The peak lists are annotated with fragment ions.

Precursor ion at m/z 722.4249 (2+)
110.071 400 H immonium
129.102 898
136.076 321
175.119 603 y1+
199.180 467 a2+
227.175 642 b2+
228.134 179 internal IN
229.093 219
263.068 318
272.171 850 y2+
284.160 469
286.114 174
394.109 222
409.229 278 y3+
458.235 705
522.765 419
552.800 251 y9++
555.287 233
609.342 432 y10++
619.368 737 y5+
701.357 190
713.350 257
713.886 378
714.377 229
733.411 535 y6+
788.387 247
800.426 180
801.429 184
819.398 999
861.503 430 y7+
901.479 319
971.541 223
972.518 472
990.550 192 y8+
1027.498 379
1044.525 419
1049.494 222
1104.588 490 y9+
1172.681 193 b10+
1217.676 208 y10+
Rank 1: LLINEKNPLHPR
How sure: confident, 99%
Mods: none
Precursor mass error: -0.4 ppm
Matched intensity: 44%
Bonds covered: 9 of 11
Measured neutral mass: 1442.835 Da

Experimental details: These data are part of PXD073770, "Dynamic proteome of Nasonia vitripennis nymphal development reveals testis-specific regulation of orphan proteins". Sample origin: Nasonia vitripennis. Digestion enzyme: trypsin. The mass spectrometer used for acquisition was Q Exactive HF.